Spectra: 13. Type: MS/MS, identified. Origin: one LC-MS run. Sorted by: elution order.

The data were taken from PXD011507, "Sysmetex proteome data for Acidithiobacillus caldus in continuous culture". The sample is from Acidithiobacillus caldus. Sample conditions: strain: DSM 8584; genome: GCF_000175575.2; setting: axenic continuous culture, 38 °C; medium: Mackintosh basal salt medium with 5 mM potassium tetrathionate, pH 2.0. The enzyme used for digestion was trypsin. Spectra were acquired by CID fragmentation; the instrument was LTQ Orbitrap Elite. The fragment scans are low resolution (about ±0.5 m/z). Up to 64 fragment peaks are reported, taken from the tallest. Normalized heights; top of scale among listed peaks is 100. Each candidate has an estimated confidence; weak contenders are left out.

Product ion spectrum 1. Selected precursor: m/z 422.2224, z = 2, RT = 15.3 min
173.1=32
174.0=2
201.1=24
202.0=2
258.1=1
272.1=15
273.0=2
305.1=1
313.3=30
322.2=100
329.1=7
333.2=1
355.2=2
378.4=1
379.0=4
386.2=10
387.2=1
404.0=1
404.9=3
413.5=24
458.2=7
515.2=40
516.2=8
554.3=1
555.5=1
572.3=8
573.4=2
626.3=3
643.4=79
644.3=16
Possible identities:
1. SLQENPR [99%]
Monoisotopic mass: 842.4246 Da; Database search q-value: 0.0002; Source protein: Uncharacterized protein (BAE27_15790, A0A1E7YXA0); Location: 44-50
Identified fragments:
173.1	a2
201.1	b2
272.1	y2
313.3	y5-H2O 2+
322.2	y5 2+
329.1	b3
386.2	y3
387.2	y3 isotope
458.2	b4
515.2	y4
516.2	y4 isotope
572.3	b5
573.4	b5 isotope
626.3	y5-NH3
643.4	y5
644.3	y5 isotope

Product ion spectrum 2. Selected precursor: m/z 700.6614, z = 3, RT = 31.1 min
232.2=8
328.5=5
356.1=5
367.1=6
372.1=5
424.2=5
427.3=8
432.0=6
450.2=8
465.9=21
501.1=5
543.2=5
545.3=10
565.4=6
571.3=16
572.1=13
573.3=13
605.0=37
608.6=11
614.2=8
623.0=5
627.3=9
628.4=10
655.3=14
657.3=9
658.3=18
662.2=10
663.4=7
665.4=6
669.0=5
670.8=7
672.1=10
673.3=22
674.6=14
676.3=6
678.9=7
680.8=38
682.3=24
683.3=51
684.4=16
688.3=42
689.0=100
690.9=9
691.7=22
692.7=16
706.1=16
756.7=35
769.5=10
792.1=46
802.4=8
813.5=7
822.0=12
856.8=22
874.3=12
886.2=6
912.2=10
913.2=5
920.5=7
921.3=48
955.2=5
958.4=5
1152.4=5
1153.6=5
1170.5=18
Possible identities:
1. QMEEATSDYDKEKLQER [99%]
Monoisotopic mass: 2098.9477 Da; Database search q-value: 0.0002; Source protein: Chaperonin GroEL (groEL, A0A1E7YW66); Location: 352-368
Identified fragments:
232.2	a2
372.1	b3-NH3
432.0	y3
465.9	y7 2+
501.1	b4-NH3
545.3	y4
571.3	y14 3+ or b5-H2O
605.0	y9 2+
658.3	y16 3+
662.2	y10 2+ or a6
672.1	b6-H2O
673.3	y5
706.1	y11 2+
756.7	y12 2+
769.5	b13-H2O 2+
792.1	y13 2+
802.4	y6
856.8	y14 2+
874.3	b8-H2O
912.2	y15-H2O 2+
921.3	y15 2+
1152.4	b10-H2O
1170.5	b10

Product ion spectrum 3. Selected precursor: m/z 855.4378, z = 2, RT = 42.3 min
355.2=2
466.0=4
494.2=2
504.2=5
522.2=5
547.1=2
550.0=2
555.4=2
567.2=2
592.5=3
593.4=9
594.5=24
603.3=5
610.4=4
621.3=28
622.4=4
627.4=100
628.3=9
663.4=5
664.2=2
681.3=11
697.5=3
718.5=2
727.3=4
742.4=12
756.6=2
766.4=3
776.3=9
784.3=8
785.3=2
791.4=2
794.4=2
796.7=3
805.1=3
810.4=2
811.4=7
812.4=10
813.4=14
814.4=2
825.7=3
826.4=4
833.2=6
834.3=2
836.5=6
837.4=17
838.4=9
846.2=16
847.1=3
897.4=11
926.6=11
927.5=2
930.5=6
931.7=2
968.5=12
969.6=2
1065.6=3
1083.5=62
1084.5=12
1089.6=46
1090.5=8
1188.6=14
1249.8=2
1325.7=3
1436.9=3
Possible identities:
1. TGPEHVYLADPALGNR [99%]
Monoisotopic mass: 1708.8533 Da; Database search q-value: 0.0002
Identified fragments:
494.2	a5
504.2	b5-H2O
522.2	b5
593.4	a6
603.3	b6-H2O
610.4	y6-NH3
621.3	b6
622.4	b6 isotope
627.4	y6
628.3	y6 isotope
663.4	y12 2+
742.4	y7
766.4	b7-H2O
776.3	y14 2+
784.3	b7
785.3	b7 isotope
805.1	y15 2+
813.4	y8
814.4	y8 isotope
846.2	precursor-H2O 2+
897.4	b8
926.6	y9
927.5	y9 isotope
968.5	b9
969.6	b9 isotope
1065.6	b10-H2O
1083.5	b10
1084.5	b10 isotope
1089.6	y10
1090.5	y10 isotope
1188.6	y11
1325.7	y12

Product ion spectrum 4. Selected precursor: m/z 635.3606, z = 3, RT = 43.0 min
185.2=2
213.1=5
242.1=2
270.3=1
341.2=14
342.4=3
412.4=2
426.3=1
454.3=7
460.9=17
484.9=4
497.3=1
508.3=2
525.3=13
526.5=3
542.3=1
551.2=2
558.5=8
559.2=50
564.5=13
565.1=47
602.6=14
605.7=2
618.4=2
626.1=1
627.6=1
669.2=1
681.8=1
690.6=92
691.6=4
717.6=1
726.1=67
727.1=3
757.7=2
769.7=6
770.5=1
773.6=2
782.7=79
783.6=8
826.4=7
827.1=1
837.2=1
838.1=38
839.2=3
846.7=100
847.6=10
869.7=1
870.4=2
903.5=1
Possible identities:
1. VIQIAPQADAQTHTIAVK [90%]
Monoisotopic mass: 1903.0527 Da; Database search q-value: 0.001; Source protein: Efflux transporter periplasmic adaptor subunit (BAE27_11755, A0A1E7YKT4); Location: 254-271
Identified fragments:
213.1	b2
341.2	b3
454.3	b4
460.9	y13 3+
484.9	y9 2+
508.3	b5-NH3
525.3	b5
526.5	b5 isotope
602.6	y17 3+
690.6	y13 2+
726.1	y14 2+
782.7	y15 2+
846.7	y16 2+

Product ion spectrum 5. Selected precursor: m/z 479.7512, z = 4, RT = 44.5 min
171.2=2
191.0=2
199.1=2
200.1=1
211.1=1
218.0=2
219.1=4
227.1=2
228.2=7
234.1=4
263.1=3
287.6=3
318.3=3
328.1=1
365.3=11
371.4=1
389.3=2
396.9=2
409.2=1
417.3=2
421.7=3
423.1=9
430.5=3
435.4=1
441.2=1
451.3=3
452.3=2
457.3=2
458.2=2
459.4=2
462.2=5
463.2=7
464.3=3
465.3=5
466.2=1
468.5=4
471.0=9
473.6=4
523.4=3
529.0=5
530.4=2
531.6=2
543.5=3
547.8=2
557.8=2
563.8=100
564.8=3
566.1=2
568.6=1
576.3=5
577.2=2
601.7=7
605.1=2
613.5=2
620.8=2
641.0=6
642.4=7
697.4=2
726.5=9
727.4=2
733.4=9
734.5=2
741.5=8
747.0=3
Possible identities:
1. INPVVIEGDSFHRYNR [99%]
Monoisotopic mass: 1914.9700 Da; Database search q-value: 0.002; Source protein: Phosphoribulokinase (BAE27_08340, A0A1E7YM60); Location: 34-49
Identified fragments:
228.2	b2
523.4	b5
563.8	y14 3+
576.3	y9 2+
641.0	y10 2+
697.4	y11 2+
733.4	b13 2+
747.0	y12 2+

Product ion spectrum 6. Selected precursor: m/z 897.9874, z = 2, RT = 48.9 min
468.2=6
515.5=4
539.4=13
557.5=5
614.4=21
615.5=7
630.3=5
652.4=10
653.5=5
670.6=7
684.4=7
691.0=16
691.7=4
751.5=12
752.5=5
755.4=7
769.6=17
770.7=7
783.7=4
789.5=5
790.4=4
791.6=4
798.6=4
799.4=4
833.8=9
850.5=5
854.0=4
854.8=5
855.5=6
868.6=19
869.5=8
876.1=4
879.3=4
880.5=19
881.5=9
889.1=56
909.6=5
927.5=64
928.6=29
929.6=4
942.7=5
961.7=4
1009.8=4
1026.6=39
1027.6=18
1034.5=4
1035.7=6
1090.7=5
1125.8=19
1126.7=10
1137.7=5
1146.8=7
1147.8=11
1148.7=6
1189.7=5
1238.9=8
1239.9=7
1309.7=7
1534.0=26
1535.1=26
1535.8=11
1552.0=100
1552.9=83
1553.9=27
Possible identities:
1. ELGDAALVVPTDVRDPK [99%]
Monoisotopic mass: 1793.9523 Da; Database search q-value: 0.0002; Source protein: Oxidoreductase (BAE27_13910, A0A1E7YJQ4); Location: 51-67
Identified fragments:
468.2	b5-H2O
515.5	y4
539.4	b6-H2O
557.5	b6
614.4	y5
615.5	y5 isotope
652.4	b7-H2O
653.5	b7-H2O isotope
670.6	b7
691.0	y13 2+
751.5	b8-H2O
752.5	b8-H2O isotope
769.6	b8
770.7	b8 isotope
833.8	y16 2+
850.5	b9-H2O
868.6	b9
869.5	b9 isotope
889.1	precursor-H2O 2+
909.6	y8-H2O
927.5	y8
928.6	y8 isotope
1026.6	y9
1027.6	y9 isotope
1125.8	y10
1126.7	y10 isotope
1552.0	b15
1552.9	y15
1553.9	y15 isotope

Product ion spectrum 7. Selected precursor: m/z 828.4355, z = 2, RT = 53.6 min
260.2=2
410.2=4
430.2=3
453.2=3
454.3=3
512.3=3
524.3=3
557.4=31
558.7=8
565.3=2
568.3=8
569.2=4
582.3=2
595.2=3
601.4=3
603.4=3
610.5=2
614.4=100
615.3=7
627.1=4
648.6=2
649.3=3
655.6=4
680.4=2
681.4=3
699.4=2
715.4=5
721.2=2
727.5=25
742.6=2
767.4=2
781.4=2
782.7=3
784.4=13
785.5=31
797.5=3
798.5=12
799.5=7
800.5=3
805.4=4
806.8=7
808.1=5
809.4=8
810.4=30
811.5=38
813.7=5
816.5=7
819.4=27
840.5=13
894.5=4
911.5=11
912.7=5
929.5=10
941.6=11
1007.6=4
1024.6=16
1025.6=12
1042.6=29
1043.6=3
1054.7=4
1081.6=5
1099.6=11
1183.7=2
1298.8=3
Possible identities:
1. TNAADELTLIGPGVER [99%]
Monoisotopic mass: 1654.8526 Da; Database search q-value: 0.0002; Source protein: PAS domain S-box protein (BAE27_08990, A0A1E7YS55); Location: 141-156
Identified fragments:
557.4	y5
614.4	y6
615.3	y6 isotope
715.4	b7
727.5	y7
798.5	b8-H2O
816.5	b8
819.4	precursor-H2O 2+
840.5	y8
911.5	b9-H2O
912.7	b9-H2O isotope
929.5	b9
941.6	y9
1024.6	b10-H2O
1042.6	b10
1043.6	b10 isotope
1054.7	y10
1081.6	b11-H2O
1099.6	b11
1183.7	y11
1298.8	y12

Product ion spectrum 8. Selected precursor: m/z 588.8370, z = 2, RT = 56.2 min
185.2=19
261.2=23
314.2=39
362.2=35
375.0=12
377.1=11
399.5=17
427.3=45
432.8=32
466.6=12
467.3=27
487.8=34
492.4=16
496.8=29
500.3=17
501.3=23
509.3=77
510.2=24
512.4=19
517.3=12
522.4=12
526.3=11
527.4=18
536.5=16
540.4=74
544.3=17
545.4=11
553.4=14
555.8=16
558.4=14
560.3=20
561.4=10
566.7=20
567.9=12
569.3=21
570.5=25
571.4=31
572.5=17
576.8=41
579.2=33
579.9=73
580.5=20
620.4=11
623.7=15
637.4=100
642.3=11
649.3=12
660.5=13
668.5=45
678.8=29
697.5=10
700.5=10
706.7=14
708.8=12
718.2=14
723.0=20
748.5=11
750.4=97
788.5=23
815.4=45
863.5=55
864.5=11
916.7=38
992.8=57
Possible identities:
1. ALEILQFTNK [99%]
Monoisotopic mass: 1175.6550 Da; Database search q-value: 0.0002; Source protein: Large ribosomal subunit protein uL22 (rplV, A0A1E7YTX1); Location: 32-41
Identified fragments:
185.2	b2
261.2	y2
314.2	b3
362.2	y3
427.3	b4
496.8	y8 2+
509.3	y4
510.2	y4 isotope
512.4	a5
522.4	b5-H2O
540.4	b5
553.4	y9 2+
579.9	precursor-H2O 2+
637.4	y5
668.5	b6
750.4	y6
815.4	b7
863.5	y7
864.5	y7 isotope
992.8	y8

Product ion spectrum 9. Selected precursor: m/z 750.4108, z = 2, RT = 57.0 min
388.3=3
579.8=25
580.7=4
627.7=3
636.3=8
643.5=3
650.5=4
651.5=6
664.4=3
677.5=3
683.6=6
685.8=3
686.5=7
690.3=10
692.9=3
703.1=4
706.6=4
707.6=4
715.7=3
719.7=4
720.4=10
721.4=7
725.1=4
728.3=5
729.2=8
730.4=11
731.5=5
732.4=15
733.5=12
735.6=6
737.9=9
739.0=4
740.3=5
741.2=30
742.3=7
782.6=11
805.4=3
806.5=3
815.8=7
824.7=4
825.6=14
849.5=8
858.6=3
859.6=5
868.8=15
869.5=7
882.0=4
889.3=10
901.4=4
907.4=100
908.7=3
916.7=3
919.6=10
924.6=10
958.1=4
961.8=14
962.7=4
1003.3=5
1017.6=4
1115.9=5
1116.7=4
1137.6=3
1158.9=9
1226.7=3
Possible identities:
1. DLLPLVEGSNVSTR [99%]
Monoisotopic mass: 1498.7991 Da; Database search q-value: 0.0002
Identified fragments:
579.8	y11 2+
651.5	b6
720.4	y7
849.5	y8
924.6	b9
1137.6	b11
1158.9	y11

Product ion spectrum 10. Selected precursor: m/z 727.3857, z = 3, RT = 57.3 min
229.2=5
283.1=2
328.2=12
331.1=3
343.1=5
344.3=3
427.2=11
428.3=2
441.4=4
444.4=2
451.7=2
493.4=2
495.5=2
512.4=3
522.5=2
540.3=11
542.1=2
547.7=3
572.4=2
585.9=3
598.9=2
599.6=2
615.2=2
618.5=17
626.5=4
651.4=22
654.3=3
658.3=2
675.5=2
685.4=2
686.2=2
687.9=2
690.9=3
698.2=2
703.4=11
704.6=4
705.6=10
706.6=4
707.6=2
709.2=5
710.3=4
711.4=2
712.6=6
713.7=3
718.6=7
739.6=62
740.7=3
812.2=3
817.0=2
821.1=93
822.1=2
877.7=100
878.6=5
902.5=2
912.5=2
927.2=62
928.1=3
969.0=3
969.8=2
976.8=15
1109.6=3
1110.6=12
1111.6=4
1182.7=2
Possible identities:
1. DLVVLYPEHPDLETLDRR [99%]
Monoisotopic mass: 2179.1273 Da; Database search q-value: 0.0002; Source protein: Acireductone dioxygenase (mtnD, A0A1E7YZA1); Location: 78-95
Identified fragments:
229.2	b2
328.2	b3
331.1	y2
427.2	b4
428.3	b4 isotope
512.4	a5
540.3	b5
618.5	y15 3+
626.5	y10 2+
651.4	y16 3+
685.4	b6-H2O
690.9	y11 2+
703.4	b6
704.6	b6 isotope
739.6	y12 2+
821.1	y13 2+
877.7	y14 2+
927.2	y15 2+
976.8	y16 2+

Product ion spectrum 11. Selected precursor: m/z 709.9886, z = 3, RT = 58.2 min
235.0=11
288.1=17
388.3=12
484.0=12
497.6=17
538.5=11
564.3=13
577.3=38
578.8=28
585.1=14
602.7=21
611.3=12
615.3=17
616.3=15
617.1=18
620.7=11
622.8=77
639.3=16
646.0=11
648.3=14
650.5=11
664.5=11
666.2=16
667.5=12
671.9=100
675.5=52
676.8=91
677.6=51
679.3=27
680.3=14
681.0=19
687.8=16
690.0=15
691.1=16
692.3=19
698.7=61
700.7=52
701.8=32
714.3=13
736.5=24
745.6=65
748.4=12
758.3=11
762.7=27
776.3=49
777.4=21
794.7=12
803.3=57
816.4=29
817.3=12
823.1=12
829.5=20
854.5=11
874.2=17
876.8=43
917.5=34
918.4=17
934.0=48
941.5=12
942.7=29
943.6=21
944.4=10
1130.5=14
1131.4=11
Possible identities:
1. DFNFDHPAFAHDHPFASR [99%]
Monoisotopic mass: 2126.9347 Da; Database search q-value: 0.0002; Source protein: Uncharacterized protein (BAE27_10560, A0A1E7YLE7); Location: 27-44
Identified fragments:
235.0	a2
484.0	y8 2+
497.6	y13 3+
577.3	y5
622.8	y16 3+
639.3	b5
650.5	b11 2+
671.9	y17 3+
676.8	y12 2+
714.3	y6
745.6	y13 2+
758.3	b6-H2O
776.3	b6 or b13 2+
803.3	y14 2+
829.5	y7
876.8	y15 2+

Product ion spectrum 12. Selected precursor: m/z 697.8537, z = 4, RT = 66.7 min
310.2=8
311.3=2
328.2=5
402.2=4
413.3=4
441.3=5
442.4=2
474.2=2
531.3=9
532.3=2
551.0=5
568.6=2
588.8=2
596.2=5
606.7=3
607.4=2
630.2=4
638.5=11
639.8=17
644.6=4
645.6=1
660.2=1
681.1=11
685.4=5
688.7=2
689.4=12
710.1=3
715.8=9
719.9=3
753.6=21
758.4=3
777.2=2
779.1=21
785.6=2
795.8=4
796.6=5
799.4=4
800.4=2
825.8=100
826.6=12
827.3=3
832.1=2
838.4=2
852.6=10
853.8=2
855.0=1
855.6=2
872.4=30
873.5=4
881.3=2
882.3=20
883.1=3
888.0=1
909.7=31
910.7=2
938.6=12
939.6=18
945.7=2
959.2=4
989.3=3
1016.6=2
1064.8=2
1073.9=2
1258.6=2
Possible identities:
1. (pyro)-QLLDHAAEHGYGIPAFNVNNLEQVR [99%]
Monoisotopic mass: 2787.3729 Da; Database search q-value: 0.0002; Source protein: Fructose-1,6-bisphosphate aldolase (BAE27_14750, A0A1E7YIX5); Location: 8-32
Identified fragments:
310.2	a3
402.2	y3
531.3	y4
532.3	y4 isotope
638.5	b12 2+
639.8	b18 3+
644.6	y5
645.6	y5 isotope
715.8	b20 3+
753.6	b21 3+
758.4	y6
779.1	b15 2+
852.6	b16 2+
872.4	y7
873.5	y7 isotope
909.7	b17 2+
959.2	b18 2+

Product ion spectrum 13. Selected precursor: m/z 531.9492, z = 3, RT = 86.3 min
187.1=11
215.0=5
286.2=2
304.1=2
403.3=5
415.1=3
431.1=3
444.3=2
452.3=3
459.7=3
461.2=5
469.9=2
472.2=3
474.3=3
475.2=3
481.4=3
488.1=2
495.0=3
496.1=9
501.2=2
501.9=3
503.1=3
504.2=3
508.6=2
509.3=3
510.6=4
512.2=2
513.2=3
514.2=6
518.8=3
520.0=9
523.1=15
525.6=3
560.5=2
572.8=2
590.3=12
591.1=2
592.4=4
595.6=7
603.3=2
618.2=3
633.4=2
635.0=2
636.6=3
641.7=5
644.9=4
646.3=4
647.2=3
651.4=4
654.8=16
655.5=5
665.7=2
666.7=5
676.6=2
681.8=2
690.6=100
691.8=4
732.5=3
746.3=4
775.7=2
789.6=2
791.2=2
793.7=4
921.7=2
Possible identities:
1. TLAEGERVSFEVTR [90%]
Monoisotopic mass: 1592.8158 Da; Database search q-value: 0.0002; Source protein: Cold-shock protein (BAE27_08715, A0A1E7YSM7); Location: 41-54
Identified fragments:
187.1	a2
215.0	b2
286.2	b3
415.1	b4
504.2	y4
590.3	y10 2+
654.8	y11 2+
690.6	y12 2+